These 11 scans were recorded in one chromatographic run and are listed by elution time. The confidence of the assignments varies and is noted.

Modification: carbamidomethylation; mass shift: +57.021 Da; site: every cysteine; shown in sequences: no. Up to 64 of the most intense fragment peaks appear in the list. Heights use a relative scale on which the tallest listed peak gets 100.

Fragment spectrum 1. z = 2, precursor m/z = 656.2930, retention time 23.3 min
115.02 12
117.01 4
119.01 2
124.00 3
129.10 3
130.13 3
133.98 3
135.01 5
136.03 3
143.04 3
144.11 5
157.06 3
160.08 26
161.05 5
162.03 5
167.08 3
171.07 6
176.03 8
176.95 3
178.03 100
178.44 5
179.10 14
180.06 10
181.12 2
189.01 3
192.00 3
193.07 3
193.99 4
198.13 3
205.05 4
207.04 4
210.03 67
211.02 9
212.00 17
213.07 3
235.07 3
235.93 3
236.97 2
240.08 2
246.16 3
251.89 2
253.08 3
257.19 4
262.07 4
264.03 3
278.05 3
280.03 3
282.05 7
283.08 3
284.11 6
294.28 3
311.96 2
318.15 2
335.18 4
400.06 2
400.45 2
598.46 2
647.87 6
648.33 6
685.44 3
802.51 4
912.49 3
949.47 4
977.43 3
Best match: RQDEGVYECR
Reliability: 0.80
Close rivals: anything else (0.20)
Marked peaks:
115.02 12 ?
117.01 4 ?
119.01 2 ?
124.00 3 ?
129.10 3 a1
130.13 3 ?
133.98 3 ?
135.01 5 ?
136.03 3 ?
143.04 3 ?
144.11 5 ?
157.06 3 y1-H2O
160.08 26 ?
161.05 5 ?
162.03 5 ?
167.08 3 ?
171.07 6 ?
176.03 8 ?
176.95 3 ?
178.03 100 ?
178.44 5 ?
179.10 14 ?
180.06 10 ?
181.12 2 ?
189.01 3 ?
192.00 3 ?
193.07 3 ?
193.99 4 ?
198.13 3 ?
205.05 4 ?
207.04 4 ?
210.03 67 ?
211.02 9 ?
212.00 17 ?
213.07 3 ?
235.07 3 ?
235.93 3 ?
236.97 2 ?
240.08 2 ?
246.16 3 ?
251.89 2 ?
253.08 3 ?
257.19 4 a2
262.07 4 ?
264.03 3 ?
278.05 3 ?
280.03 3 ?
282.05 7 ?
283.08 3 ?
284.11 6 ?
294.28 3 ?
311.96 2 ?
318.15 2 y2-NH3
335.18 4 y2
400.06 2 b3
400.45 2 ?
598.46 2 ?
647.87 6 ?
648.33 6 ?
685.44 3 b6
802.51 4 ?
912.49 3 y7
949.47 4 ?
977.43 3 b8

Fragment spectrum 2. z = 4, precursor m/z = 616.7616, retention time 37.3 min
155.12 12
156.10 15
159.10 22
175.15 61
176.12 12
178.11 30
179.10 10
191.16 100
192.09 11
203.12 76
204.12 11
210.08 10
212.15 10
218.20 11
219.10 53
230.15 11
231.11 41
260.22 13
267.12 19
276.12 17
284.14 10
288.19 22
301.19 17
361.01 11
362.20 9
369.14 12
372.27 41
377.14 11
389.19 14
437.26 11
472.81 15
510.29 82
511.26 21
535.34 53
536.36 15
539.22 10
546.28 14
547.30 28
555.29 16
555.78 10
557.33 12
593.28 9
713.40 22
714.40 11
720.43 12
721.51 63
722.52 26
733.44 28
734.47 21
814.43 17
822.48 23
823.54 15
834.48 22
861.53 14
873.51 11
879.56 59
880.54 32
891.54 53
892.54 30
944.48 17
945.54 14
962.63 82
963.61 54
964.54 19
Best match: HEENPINPGVDQCCTSSYSNR
Reliability: 0.90
Error: -0.3 ppm; Order taken from the database: H1-E2, E3-N4, P5-I6, P8-C14, Y18-N20
Marked peaks:
155.12 12 ?
156.10 15 ?
159.10 22 ?
175.15 61 y1
176.12 12 ?
178.11 30 ?
179.10 10 ?
191.16 100 ?
192.09 11 ?
203.12 76 ?
204.12 11 ?
210.08 10 ?
212.15 10 ?
218.20 11 ?
219.10 53 ?
230.15 11 ?
231.11 41 ?
260.22 13 ?
267.12 19 b2
276.12 17 ?
284.14 10 ?
288.19 22 ?
301.19 17 ?
361.01 11 b6²⁺
362.20 9 ?
369.14 12 ?
372.27 41 ?
377.14 11 ?
389.19 14 ?
437.26 11 ?
472.81 15 ?
510.29 82 b4
511.26 21 b4 isotope
535.34 53 b10-H2O²⁺
536.36 15 ?
539.22 10 y4
546.28 14 ?
547.30 28 ?
555.29 16 ?
555.78 10 ?
557.33 12 ?
593.28 9 ?
713.40 22 y6
714.40 11 y6 isotope
720.43 12 b6
721.51 63 ?
722.52 26 ?
733.44 28 ?
734.47 21 ?
814.43 17 y7
822.48 23 ?
823.54 15 ?
834.48 22 b7
861.53 14 ?
873.51 11 ?
879.56 59 ?
880.54 32 ?
891.54 53 ?
892.54 30 ?
944.48 17 ?
945.54 14 ?
962.63 82 ?
963.61 54 ?
964.54 19 ?

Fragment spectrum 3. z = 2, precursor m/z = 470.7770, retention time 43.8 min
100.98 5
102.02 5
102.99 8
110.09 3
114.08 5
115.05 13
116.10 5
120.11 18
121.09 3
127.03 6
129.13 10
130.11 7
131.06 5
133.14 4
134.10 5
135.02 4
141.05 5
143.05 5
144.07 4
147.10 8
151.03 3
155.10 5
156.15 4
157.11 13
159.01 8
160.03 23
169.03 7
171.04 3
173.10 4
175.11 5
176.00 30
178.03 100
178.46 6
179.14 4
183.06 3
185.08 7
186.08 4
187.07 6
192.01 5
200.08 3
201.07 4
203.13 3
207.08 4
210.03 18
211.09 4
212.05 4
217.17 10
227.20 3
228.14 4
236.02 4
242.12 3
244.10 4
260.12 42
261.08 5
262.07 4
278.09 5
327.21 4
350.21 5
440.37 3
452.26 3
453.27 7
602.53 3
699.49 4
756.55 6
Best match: SPGPASALLK
Reliability: 0.90
Error: +0.5 ppm; Order taken from the database: S1-P2, A5-L8
Marked peaks:
100.98 5 ?
102.02 5 ?
102.99 8 ?
110.09 3 ?
114.08 5 ?
115.05 13 ?
116.10 5 ?
120.11 18 ?
121.09 3 ?
127.03 6 ?
129.13 10 y1-H2O
130.11 7 ?
131.06 5 ?
133.14 4 ?
134.10 5 ?
135.02 4 ?
141.05 5 ?
143.05 5 ?
144.07 4 ?
147.10 8 y1
151.03 3 ?
155.10 5 ?
156.15 4 ?
157.11 13 a2
159.01 8 ?
160.03 23 ?
169.03 7 ?
171.04 3 ?
173.10 4 ?
175.11 5 ?
176.00 30 ?
178.03 100 ?
178.46 6 ?
179.14 4 ?
183.06 3 ?
185.08 7 b2
186.08 4 ?
187.07 6 ?
192.01 5 ?
200.08 3 ?
201.07 4 ?
203.13 3 ?
207.08 4 ?
210.03 18 ?
211.09 4 ?
212.05 4 ?
217.17 10 ?
227.20 3 ?
228.14 4 ?
236.02 4 ?
242.12 3 ?
244.10 4 ?
260.12 42 y2
261.08 5 ?
262.07 4 ?
278.09 5 ?
327.21 4 ?
350.21 5 ?
440.37 3 ?
452.26 3 ?
453.27 7 ?
602.53 3 y6
699.49 4 y7
756.55 6 y8

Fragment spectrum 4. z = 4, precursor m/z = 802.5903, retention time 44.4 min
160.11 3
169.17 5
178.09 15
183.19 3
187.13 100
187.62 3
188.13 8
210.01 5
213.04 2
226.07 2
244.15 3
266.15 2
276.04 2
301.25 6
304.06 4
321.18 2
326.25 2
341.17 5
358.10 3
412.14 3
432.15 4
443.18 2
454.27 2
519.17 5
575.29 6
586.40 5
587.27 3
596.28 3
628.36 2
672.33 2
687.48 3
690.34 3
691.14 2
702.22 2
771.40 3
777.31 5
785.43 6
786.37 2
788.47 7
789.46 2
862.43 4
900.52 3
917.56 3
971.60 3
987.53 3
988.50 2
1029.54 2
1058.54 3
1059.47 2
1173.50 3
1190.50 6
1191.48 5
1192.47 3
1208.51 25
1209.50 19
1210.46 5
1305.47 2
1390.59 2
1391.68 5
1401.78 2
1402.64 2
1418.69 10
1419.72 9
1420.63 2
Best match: VPTDECCPVCPEGQESTTDQETTGVEGPK
Reliability: 0.90
Error: -0.2 ppm; Order taken from the database: V1-C7, P8-V9, C10-Q20, G24-E26, P28-K29
Marked peaks:
160.11 3 ?
169.17 5 a2
178.09 15 ?
183.19 3 ?
187.13 100 ?
187.62 3 ?
188.13 8 ?
210.01 5 ?
213.04 2 ?
226.07 2 ?
244.15 3 y2
266.15 2 ?
276.04 2 ?
301.25 6 y3
304.06 4 ?
321.18 2 ?
326.25 2 ?
341.17 5 ?
358.10 3 ?
412.14 3 ?
432.15 4 ?
443.18 2 ?
454.27 2 ?
519.17 5 ?
575.29 6 ?
586.40 5 y6
587.27 3 ?
596.28 3 ?
628.36 2 ?
672.33 2 ?
687.48 3 y7
690.34 3 ?
691.14 2 ?
702.22 2 ?
771.40 3 y8-NH3
777.31 5 ?
785.43 6 ?
786.37 2 ?
788.47 7 y8
789.46 2 y8 isotope
862.43 4 b7
900.52 3 y9-NH3
917.56 3 y9
971.60 3 ?
987.53 3 ?
988.50 2 ?
1029.54 2 ?
1058.54 3 b9
1059.47 2 b9 isotope
1173.50 3 y22²⁺
1190.50 6 ?
1191.48 5 ?
1192.47 3 ?
1208.51 25 ?
1209.50 19 ?
1210.46 5 ?
1305.47 2 ?
1390.59 2 ?
1391.68 5 ?
1401.78 2 ?
1402.64 2 ?
1418.69 10 ?
1419.72 9 ?
1420.63 2 ?

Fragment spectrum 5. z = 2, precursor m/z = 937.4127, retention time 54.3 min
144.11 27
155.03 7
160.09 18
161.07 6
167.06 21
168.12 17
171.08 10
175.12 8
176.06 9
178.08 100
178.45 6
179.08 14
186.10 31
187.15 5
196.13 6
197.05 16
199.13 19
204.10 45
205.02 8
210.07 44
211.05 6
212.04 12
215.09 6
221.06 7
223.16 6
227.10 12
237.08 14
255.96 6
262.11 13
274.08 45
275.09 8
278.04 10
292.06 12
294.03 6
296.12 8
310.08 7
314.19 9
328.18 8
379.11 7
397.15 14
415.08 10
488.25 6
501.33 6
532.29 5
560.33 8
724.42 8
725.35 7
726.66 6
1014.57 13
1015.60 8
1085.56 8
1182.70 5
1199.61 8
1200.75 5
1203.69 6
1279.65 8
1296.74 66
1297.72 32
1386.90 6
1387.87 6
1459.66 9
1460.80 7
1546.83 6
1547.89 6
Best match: TPESYPNAGLTMNYCR
Reliability: 0.99
Error: -1.4 ppm; Order taken from the database: T1-P2, G9-C15
Marked peaks:
144.11 27 ?
155.03 7 ?
160.09 18 ?
161.07 6 ?
167.06 21 ?
168.12 17 ?
171.08 10 a2
175.12 8 y1
176.06 9 ?
178.08 100 ?
178.45 6 ?
179.08 14 ?
186.10 31 ?
187.15 5 ?
196.13 6 ?
197.05 16 ?
199.13 19 b2
204.10 45 ?
205.02 8 ?
210.07 44 ?
211.05 6 ?
212.04 12 ?
215.09 6 ?
221.06 7 ?
223.16 6 ?
227.10 12 ?
237.08 14 ?
255.96 6 ?
262.11 13 ?
274.08 45 ?
275.09 8 ?
278.04 10 ?
292.06 12 ?
294.03 6 ?
296.12 8 ?
310.08 7 b3-H2O
314.19 9 ?
328.18 8 b3
379.11 7 ?
397.15 14 b4-H2O
415.08 10 b4
488.25 6 ?
501.33 6 ?
532.29 5 ?
560.33 8 b5-H2O
724.42 8 ?
725.35 7 ?
726.66 6 ?
1014.57 13 y8
1015.60 8 y8 isotope
1085.56 8 y9
1182.70 5 ?
1199.61 8 y10
1200.75 5 y10 isotope
1203.69 6 ?
1279.65 8 y11-NH3
1296.74 66 y11
1297.72 32 y11 isotope
1386.90 6 ?
1387.87 6 ?
1459.66 9 y12
1460.80 7 y12 isotope
1546.83 6 y13
1547.89 6 y13 isotope

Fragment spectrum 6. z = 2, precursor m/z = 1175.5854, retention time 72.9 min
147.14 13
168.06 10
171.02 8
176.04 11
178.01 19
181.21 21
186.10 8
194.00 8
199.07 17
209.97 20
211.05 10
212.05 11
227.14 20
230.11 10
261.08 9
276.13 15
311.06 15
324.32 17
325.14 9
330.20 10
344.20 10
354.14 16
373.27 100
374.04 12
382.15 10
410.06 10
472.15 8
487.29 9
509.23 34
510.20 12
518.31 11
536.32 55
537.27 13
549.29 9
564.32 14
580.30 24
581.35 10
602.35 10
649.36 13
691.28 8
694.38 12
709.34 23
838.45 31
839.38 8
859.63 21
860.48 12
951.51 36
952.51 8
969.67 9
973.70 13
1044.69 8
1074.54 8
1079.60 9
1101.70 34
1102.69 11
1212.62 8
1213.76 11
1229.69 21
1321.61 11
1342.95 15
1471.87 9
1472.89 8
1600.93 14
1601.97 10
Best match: GIPTYM(+15.99)AEEIQGANPILYPEK
Reliability: 0.99
Error: -0.0 ppm; Order taken from the database: G1-I2, P3-A7, P15-I16
Marked peaks:
147.14 13 y1
168.06 10 ?
171.02 8 b2
176.04 11 ?
178.01 19 ?
181.21 21 ?
186.10 8 ?
194.00 8 ?
199.07 17 ?
209.97 20 ?
211.05 10 ?
212.05 11 ?
227.14 20 ?
230.11 10 ?
261.08 9 ?
276.13 15 y2
311.06 15 ?
324.32 17 ?
325.14 9 ?
330.20 10 ?
344.20 10 ?
354.14 16 ?
373.27 100 y3
374.04 12 ?
382.15 10 ?
410.06 10 ?
472.15 8 ?
487.29 9 ?
509.23 34 ?
510.20 12 ?
518.31 11 y4-H2O
536.32 55 y4
537.27 13 y4 isotope
549.29 9 ?
564.32 14 ?
580.30 24 ?
581.35 10 ?
602.35 10 ?
649.36 13 y5
691.28 8 ?
694.38 12 ?
709.34 23 ?
838.45 31 ?
839.38 8 ?
859.63 21 y7
860.48 12 y7 isotope
951.51 36 ?
952.51 8 ?
969.67 9 ?
973.70 13 y8
1044.69 8 y9
1074.54 8 ?
1079.60 9 ?
1101.70 34 y10
1102.69 11 y10 isotope
1212.62 8 y11-NH3
1213.76 11 ?
1229.69 21 y11
1321.61 11 ?
1342.95 15 y12
1471.87 9 y13
1472.89 8 y13 isotope
1600.93 14 y14
1601.97 10 y14 isotope

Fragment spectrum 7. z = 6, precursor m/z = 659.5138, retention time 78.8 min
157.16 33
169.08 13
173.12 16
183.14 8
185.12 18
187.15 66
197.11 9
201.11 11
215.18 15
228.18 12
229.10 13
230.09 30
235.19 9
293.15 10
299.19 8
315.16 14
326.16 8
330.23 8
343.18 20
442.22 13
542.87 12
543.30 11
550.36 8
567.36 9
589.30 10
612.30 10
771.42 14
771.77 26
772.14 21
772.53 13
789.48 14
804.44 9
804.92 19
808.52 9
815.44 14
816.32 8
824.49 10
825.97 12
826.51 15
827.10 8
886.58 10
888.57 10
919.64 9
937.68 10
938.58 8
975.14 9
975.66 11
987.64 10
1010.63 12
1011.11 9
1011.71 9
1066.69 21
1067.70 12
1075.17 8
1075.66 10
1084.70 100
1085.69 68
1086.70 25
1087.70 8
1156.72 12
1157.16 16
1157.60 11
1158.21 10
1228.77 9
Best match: AISNNEADAVTLDGGLVYEAGLKPNNLKPVVAEFHGTK
Reliability: 0.90
Error: +0.3 ppm; Order taken from the database: A1-I2, S3-D8, V10-V17, G21-K28, A32-E33, H35-K38
Marked peaks:
157.16 33 a2
169.08 13 ?
173.12 16 ?
183.14 8 ?
185.12 18 b2
187.15 66 ?
197.11 9 ?
201.11 11 ?
215.18 15 ?
228.18 12 ?
229.10 13 ?
230.09 30 ?
235.19 9 ?
293.15 10 ?
299.19 8 ?
315.16 14 ?
326.16 8 ?
330.23 8 ?
343.18 20 ?
442.22 13 y4
542.87 12 y10²⁺
543.30 11 ?
550.36 8 ?
567.36 9 ?
589.30 10 y5
612.30 10 b6-NH3
771.42 14 ?
771.77 26 y21³⁺ or b16²⁺
772.14 21 ?
772.53 13 ?
789.48 14 y7
804.44 9 ?
804.92 19 ?
808.52 9 ?
815.44 14 b8
816.32 8 b8 isotope
824.49 10 ?
825.97 12 ?
826.51 15 ?
827.10 8 ?
886.58 10 b9
888.57 10 y8
919.64 9 ?
937.68 10 ?
938.58 8 ?
975.14 9 y18²⁺
975.66 11 ?
987.64 10 y9
1010.63 12 y19²⁺
1011.11 9 ?
1011.71 9 ?
1066.69 21 ?
1067.70 12 ?
1075.17 8 y20²⁺
1075.66 10 ?
1084.70 100 y10
1085.69 68 y10 isotope
1086.70 25 ?
1087.70 8 ?
1156.72 12 y21²⁺
1157.16 16 ?
1157.60 11 ?
1158.21 10 ?
1228.77 9 ?

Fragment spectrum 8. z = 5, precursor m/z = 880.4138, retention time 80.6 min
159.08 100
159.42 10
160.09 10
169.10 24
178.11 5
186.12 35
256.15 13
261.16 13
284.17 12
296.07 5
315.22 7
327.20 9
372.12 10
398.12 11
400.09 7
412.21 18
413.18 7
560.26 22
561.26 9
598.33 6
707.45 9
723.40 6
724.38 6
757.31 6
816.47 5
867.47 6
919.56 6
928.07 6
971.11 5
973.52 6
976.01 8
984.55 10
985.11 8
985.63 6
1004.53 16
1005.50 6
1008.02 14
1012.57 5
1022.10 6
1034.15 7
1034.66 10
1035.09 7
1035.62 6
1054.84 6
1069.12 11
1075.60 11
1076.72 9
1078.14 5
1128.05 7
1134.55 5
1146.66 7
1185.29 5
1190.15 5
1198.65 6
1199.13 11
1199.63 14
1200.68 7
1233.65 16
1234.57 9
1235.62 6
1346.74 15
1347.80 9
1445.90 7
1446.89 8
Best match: GQWPWQVSINHHGTHVCGGSLVSNQWVLSAAHCFPSDNK
Reliability: 0.90
Error: -1.6 ppm; Order taken from the database: G1-Q2, P4-Q25, P35-D37, N38-K39
Marked peaks:
159.08 100 imm. W
159.42 10 ?
160.09 10 ?
169.10 24 b2-NH3
178.11 5 ?
186.12 35 b2
256.15 13 ?
261.16 13 y2
284.17 12 ?
296.07 5 ?
315.22 7 ?
327.20 9 ?
372.12 10 b3
398.12 11 ?
400.09 7 ?
412.21 18 ?
413.18 7 ?
560.26 22 y5
561.26 9 y5 isotope
598.33 6 ?
707.45 9 y6
723.40 6 y13²⁺
724.38 6 ?
757.31 6 ?
816.47 5 y14²⁺
867.47 6 y7
919.56 6 ?
928.07 6 ?
971.11 5 ?
973.52 6 ?
976.01 8 ?
984.55 10 ?
985.11 8 ?
985.63 6 ?
1004.53 16 y8
1005.50 6 y8 isotope
1008.02 14 ?
1012.57 5 ?
1022.10 6 ?
1034.15 7 ?
1034.66 10 ?
1035.09 7 ?
1035.62 6 ?
1054.84 6 ?
1069.12 11 ?
1075.60 11 y9
1076.72 9 y9 isotope
1078.14 5 y19-H2O²⁺
1128.05 7 ?
1134.55 5 ?
1146.66 7 y10
1185.29 5 ?
1190.15 5 ?
1198.65 6 ?
1199.13 11 ?
1199.63 14 ?
1200.68 7 ?
1233.65 16 y11
1234.57 9 y11 isotope
1235.62 6 ?
1346.74 15 y12
1347.80 9 y12 isotope
1445.90 7 y13
1446.89 8 y13 isotope

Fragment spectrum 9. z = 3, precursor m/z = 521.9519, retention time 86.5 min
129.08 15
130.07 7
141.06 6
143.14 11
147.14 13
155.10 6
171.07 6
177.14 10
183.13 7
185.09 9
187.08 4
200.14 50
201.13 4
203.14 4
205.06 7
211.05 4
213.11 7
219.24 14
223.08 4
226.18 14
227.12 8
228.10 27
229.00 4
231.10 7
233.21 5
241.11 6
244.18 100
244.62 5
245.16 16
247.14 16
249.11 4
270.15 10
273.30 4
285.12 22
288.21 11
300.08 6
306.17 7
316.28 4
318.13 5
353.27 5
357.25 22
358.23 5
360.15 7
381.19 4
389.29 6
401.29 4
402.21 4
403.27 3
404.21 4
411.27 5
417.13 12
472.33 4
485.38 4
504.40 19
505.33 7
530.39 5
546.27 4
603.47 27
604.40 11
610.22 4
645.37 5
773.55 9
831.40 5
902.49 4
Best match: NLGFTEEGIVFLPK
Reliability: 0.99
Error: -0.4 ppm; Order taken from the database: N1-L2, F4-E6, G8-I9
Marked peaks:
129.08 15 y1-H2O
130.07 7 ?
141.06 6 ?
143.14 11 b3²⁺
147.14 13 y1
155.10 6 ?
171.07 6 ?
177.14 10 ?
183.13 7 ?
185.09 9 ?
187.08 4 ?
200.14 50 a2
201.13 4 ?
203.14 4 ?
205.06 7 ?
211.05 4 ?
213.11 7 ?
219.24 14 ?
223.08 4 ?
226.18 14 y2-H2O
227.12 8 ?
228.10 27 b2
229.00 4 ?
231.10 7 ?
233.21 5 ?
241.11 6 ?
244.18 100 y2
244.62 5 ?
245.16 16 ?
247.14 16 ?
249.11 4 ?
270.15 10 ?
273.30 4 ?
285.12 22 b3
288.21 11 ?
300.08 6 ?
306.17 7 ?
316.28 4 ?
318.13 5 ?
353.27 5 ?
357.25 22 y3
358.23 5 y3 isotope
360.15 7 ?
381.19 4 ?
389.29 6 ?
401.29 4 ?
402.21 4 ?
403.27 3 ?
404.21 4 ?
411.27 5 ?
417.13 12 ?
472.33 4 ?
485.38 4 ?
504.40 19 y4
505.33 7 ?
530.39 5 ?
546.27 4 ?
603.47 27 y5
604.40 11 ?
610.22 4 ?
645.37 5 ?
773.55 9 y7
831.40 5 b8-NH3
902.49 4 y8

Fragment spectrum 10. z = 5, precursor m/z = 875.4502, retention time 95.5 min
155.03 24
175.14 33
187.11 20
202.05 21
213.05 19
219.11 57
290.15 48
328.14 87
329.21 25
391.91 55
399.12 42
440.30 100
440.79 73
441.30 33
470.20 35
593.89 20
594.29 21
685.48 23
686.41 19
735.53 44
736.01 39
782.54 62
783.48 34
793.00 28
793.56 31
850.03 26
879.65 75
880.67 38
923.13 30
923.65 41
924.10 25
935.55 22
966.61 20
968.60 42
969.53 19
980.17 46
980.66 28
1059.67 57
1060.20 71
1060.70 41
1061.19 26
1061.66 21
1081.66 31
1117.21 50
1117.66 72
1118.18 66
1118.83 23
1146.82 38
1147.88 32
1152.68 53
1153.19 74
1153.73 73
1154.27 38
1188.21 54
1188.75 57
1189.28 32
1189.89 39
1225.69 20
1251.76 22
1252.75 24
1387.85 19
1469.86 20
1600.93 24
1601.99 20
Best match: AM(+15.99)AVLTDHPYASLTLPDDAAADCLFLRPGQPGLPPFLLHR
Reliability: 0.90
Error: +0.2 ppm; Order taken from the database: A1-M2, V4-A11, S12-L15, P16-A19, C23-L24, F25-Q30, P31-L33, F36-L37, L38-H39
Marked peaks:
155.03 24 ?
175.14 33 y1
187.11 20 ?
202.05 21 ?
213.05 19 y3²⁺
219.11 57 b2
290.15 48 b3
328.14 87 ?
329.21 25 ?
391.91 55 y6²⁺
399.12 42 ?
440.30 100 y7²⁺
440.79 73 ?
441.30 33 ?
470.20 35 ?
593.89 20 b11²⁺
594.29 21 ?
685.48 23 y5
686.41 19 ?
735.53 44 ?
736.01 39 ?
782.54 62 y6
783.48 34 y6 isotope
793.00 28 ?
793.56 31 ?
850.03 26 ?
879.65 75 y7
880.67 38 y7 isotope
923.13 30 y16²⁺
923.65 41 ?
924.10 25 ?
935.55 22 ?
966.61 20 ?
968.60 42 ?
969.53 19 ?
980.17 46 ?
980.66 28 ?
1059.67 57 y18²⁺
1060.20 71 ?
1060.70 41 ?
1061.19 26 ?
1061.66 21 ?
1081.66 31 ?
1117.21 50 y19²⁺
1117.66 72 ?
1118.18 66 ?
1118.83 23 ?
1146.82 38 y10
1147.88 32 y10 isotope
1152.68 53 y20²⁺
1153.19 74 ?
1153.73 73 ?
1154.27 38 ?
1188.21 54 y21²⁺
1188.75 57 ?
1189.28 32 ?
1189.89 39 ?
1225.69 20 ?
1251.76 22 ?
1252.75 24 ?
1387.85 19 ?
1469.86 20 b14-H2O
1600.93 24 b15
1601.99 20 b15 isotope

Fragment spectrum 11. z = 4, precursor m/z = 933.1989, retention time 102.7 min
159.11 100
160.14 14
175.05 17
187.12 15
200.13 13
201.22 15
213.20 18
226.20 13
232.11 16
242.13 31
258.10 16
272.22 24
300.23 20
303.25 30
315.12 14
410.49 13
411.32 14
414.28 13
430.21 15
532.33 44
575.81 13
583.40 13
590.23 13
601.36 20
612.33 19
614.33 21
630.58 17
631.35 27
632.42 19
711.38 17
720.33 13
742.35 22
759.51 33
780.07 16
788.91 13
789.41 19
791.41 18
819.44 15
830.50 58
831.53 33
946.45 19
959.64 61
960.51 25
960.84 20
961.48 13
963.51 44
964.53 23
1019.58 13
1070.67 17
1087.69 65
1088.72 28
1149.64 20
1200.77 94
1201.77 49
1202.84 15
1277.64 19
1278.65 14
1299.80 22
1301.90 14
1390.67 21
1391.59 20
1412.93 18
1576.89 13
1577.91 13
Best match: APGNYCQDGWQLWIQDGEAQLVIQEAQVTQAGR
Reliability: 0.99
Error: +0.6 ppm; Order taken from the database: A1-G3, N4-Q7, D8-G9, I14-L21, T29-Q30, G32-R33
Marked peaks:
159.11 100 imm. W
160.14 14 ?
175.05 17 ?
187.12 15 ?
200.13 13 ?
201.22 15 ?
213.20 18 ?
226.20 13 b3
232.11 16 y2
242.13 31 ?
258.10 16 ?
272.22 24 ?
300.23 20 ?
303.25 30 y3
315.12 14 ?
410.49 13 ?
411.32 14 ?
414.28 13 y4-NH3
430.21 15 ?
532.33 44 y5
575.81 13 ?
583.40 13 ?
590.23 13 ?
601.36 20 ?
612.33 19 ?
614.33 21 ?
630.58 17 ?
631.35 27 y6
632.42 19 ?
711.38 17 ?
720.33 13 ?
742.35 22 ?
759.51 33 y7
780.07 16 ?
788.91 13 ?
789.41 19 ?
791.41 18 b7
819.44 15 ?
830.50 58 y8
831.53 33 y8 isotope
946.45 19 b9-NH3
959.64 61 y9
960.51 25 y9 isotope
960.84 20 ?
961.48 13 ?
963.51 44 b9
964.53 23 b9 isotope
1019.58 13 ?
1070.67 17 ?
1087.69 65 y10
1088.72 28 y10 isotope
1149.64 20 b10
1200.77 94 y11
1201.77 49 y11 isotope
1202.84 15 ?
1277.64 19 b11
1278.65 14 b11 isotope
1299.80 22 y12
1301.90 14 ?
1390.67 21 b12
1391.59 20 b12 isotope
1412.93 18 y13 or y25²⁺
1576.89 13 b13
1577.91 13 b13 isotope

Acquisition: Protease used: trypsin. Precursors were fragmented using HCD. Fragments were measured at unit resolution, so match them within 0.5 m/z.